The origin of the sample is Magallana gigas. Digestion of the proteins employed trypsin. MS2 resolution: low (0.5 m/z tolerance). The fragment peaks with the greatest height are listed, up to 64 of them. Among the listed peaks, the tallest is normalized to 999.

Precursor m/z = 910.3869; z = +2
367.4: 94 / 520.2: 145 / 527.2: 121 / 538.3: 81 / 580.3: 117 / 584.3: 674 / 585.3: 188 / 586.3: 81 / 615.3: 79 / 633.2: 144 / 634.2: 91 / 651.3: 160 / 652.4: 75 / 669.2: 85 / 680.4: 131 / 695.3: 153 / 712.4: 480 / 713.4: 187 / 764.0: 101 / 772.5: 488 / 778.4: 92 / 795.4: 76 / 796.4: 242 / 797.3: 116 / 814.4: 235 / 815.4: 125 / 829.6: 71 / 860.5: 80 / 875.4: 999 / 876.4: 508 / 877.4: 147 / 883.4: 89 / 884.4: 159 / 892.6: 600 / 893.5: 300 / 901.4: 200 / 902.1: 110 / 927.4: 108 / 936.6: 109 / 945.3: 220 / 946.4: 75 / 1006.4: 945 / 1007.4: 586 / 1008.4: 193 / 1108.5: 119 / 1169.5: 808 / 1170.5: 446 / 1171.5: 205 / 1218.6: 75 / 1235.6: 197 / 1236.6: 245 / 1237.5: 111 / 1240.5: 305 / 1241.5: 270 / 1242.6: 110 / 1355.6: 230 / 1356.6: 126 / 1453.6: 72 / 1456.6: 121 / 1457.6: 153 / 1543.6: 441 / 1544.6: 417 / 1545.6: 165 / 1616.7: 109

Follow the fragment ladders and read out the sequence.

Precursor m/z 910.3869, charge 2+, neutral mass 1818.759 Da.

Stepping through the y ions from the C-terminus, beginning from water plus a proton (19.018):
y? 367.4: +348.4 = an unresolved gap
y? 527.2: +159.8 = C(+57.02)
y? 584.3: +57.1 = G
y? 712.4: +128.1 = K/Q
y? 875.4: +163.0 = Y
y? 1006.4: +131.0 = M
y? 1169.5: +163.1 = Y
y? 1240.5: +71.0 = A
y? 1355.6: +115.1 = D
y? 1456.6: +101.0 = T
y? 1543.6: +87.0 = S
Last y ion to MH+: 276.2 = perhaps E + F, or E + M(+15.99), or L/I + Y (order unknown)

The b ions, taken from the N-terminus, build up from a proton (1.007):
b? 580.3: +579.3 = an unresolved gap
b? 651.3: +71.0 = A
b? 814.4: +163.1 = Y
b? 945.3: +130.9 = M
b? 1108.5: +163.2 = Y
b? 1236.6: +128.1 = K/Q
b? 1453.6: +217.0 = perhaps C(+57.02) + G (order unknown)
b? 1616.7: +163.1 = Y
Last b -> MH+ - H2O (whole peptide): 185.1 = perhaps A + N, or G + K/Q (order unknown)

From these steps alone: [gap 276.2]STDAYMY(K/Q)GC(+57.02)Y[gap 185.1].

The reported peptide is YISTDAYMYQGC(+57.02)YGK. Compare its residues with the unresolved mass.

276.2 Da is YI, whose residues add up to 276.147.
185.1 Da is GK, whose residues add up to 185.116.
Total: 1818.759 Da calculated, 1818.759 Da from the precursor.

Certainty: 0.99
Marked peaks: y3+ at 367.4; y4+ at 527.2; b5+ at 580.3; y5+ at 584.3; b6-H2O+ at 633.2; b6+ at 651.3; b6+ M+1 at 652.4; y6-NH3+ at 695.3; y6+ at 712.4; y6+ M+1 at 713.4; y13++ at 772.5; b7-H2O+ at 796.4; b7-H2O+ M+1 at 797.3; b7+ at 814.4; b7+ M+1 at 815.4; y7+ at 875.4; y7+ M+1 at 876.4; prec-H2O++ at 901.4; b8-H2O+ at 927.4; b8+ at 945.3; b8+ M+1 at 946.4; y8+ at 1006.4; y8+ M+1 at 1007.4; b9+ at 1108.5; y9+ at 1169.5; y9+ M+1 at 1170.5; b10-H2O+ at 1218.6; b10+ at 1236.6; b10+ M+1 at 1237.5; y10+ at 1240.5; y10+ M+1 at 1241.5; y11+ at 1355.6; y11+ M+1 at 1356.6; b12+ at 1453.6; y12+ at 1456.6; y13+ at 1543.6; y13+ M+1 at 1544.6; b13+ at 1616.7